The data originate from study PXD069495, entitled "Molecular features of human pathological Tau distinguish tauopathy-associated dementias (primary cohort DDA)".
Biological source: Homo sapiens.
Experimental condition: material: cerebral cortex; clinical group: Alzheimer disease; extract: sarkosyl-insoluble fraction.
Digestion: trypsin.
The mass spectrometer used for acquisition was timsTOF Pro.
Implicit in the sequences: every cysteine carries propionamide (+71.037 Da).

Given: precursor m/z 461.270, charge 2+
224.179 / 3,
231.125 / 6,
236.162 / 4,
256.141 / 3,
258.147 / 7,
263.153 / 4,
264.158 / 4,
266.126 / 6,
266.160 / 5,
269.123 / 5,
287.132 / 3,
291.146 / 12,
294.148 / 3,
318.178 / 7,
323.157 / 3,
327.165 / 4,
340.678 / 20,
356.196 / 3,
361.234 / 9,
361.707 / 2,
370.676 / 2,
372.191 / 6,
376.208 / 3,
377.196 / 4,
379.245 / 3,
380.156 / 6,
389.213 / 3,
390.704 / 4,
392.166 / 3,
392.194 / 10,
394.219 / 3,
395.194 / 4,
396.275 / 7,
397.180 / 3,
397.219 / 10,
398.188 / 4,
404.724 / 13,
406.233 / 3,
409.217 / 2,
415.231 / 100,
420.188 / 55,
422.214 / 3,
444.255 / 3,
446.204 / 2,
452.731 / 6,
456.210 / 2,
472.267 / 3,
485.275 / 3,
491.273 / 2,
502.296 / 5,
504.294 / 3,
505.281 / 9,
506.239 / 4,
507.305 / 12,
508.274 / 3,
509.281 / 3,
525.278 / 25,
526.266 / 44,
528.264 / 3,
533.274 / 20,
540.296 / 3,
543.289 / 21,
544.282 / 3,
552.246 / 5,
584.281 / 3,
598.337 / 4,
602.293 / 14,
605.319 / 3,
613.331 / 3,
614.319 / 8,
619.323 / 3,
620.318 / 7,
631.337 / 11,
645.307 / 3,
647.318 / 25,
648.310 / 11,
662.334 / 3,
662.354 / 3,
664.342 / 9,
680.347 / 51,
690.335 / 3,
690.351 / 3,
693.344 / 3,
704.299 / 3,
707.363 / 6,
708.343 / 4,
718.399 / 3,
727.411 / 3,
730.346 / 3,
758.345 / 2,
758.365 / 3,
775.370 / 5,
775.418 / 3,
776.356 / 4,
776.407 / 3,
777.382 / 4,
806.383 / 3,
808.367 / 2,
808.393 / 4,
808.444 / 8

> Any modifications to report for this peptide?
No, nothing to report.

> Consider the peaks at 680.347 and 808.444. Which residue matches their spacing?
The observed gap, 128.097, agrees with the residue mass of lysine (K), 128.095.

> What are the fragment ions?
224.179 b2-H2O; 269.123 int(PGGG); 318.178 y4; 340.678 y7²⁺; 361.234 b3-H2O; 379.245 b3; 394.219 int(KHQ); 404.724 y8²⁺; 415.231 y5; 491.273 int(KHQP); 507.305 b4; 526.266 y6-NH3; 543.289 y6; 680.347 y7; 718.399 b7; 775.418 b8; 808.444 y8

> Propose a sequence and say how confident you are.
LKHQPGGGK
P(correct): 0.99

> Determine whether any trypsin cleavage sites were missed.
Total missed: 1 (after K2).